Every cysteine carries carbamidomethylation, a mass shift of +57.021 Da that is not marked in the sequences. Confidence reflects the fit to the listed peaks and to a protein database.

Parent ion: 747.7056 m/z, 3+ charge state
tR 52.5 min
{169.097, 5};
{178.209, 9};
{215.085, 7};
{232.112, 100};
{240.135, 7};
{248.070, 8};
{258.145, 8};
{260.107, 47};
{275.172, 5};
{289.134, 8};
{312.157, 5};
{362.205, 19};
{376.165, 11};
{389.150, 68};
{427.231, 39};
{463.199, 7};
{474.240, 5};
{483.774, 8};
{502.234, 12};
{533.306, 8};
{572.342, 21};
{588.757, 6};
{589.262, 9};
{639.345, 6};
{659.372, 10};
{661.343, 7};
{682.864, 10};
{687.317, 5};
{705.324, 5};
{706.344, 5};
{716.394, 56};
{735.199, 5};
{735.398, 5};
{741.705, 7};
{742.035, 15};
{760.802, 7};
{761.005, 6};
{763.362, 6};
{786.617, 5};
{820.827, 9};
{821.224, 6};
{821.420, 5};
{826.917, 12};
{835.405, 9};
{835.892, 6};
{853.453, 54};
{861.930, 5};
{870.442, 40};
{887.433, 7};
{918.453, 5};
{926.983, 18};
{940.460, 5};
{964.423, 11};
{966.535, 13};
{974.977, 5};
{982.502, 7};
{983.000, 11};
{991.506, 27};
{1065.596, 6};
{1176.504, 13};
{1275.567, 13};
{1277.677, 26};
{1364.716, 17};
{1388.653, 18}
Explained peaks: 232.112 is a2; 248.070 is internal SC; 258.145 is y2-NH3; 260.107 is b2; 275.172 is y2; 289.134 is internal CK; 312.157 is internal PDV; 362.205 is y3; 376.165 is internal SCK; 389.150 is b3; 427.231 is y8++; 463.199 is internal SCKS; 474.240 is a4; 483.774 is y9++; 502.234 is b4; 533.306 is y10++; 572.342 is y5; 588.757 is b10++; 589.262 is b5; 639.345 is y12++; 659.372 is y6; 661.343 is y18+++; 682.864 is y13++; 716.394 is y7; 741.705 is p-H2O+++; 742.035 is p-NH3+++; 763.362 is b13++; 826.917 is y15++; 853.453 is y8; 861.930 is y16-NH3++; 870.442 is y16++; 926.983 is y17++; 940.460 is b17++; 964.423 is b8; 966.535 is y9; 974.977 is b18-H2O++; 982.502 is y18-H2O++; 983.000 is y18-NH3++; 991.506 is y18++; 1065.596 is y10; 1176.504 is b10; 1275.567 is b11; 1277.677 is y12; 1364.716 is y13; 1388.653 is b12
Interpretation: CVEISCKSPDVIHGSPISQK (very strong)
Formula: C94H157N27O32S2
Intensity explained: 87%
Backbone bonds with an ion: 14 of 19
Precursor neutral mass: 2240.095 Da
Stretches of unproven order: C1-V2, C6-K7, P9-D10, P16-I17, Q19-K20

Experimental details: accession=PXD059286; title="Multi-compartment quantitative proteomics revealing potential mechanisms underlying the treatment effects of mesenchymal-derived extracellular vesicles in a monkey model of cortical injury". Material from Macaca mulatta was analysed. Conditions of this sample: material: depleted plasma; health: cortical injury of primary motor cortex; time: 14 days after injury (before second infusion). Protein cleavage by trypsin. Instrument: Orbitrap Fusion Lumos (fragmentation by HCD).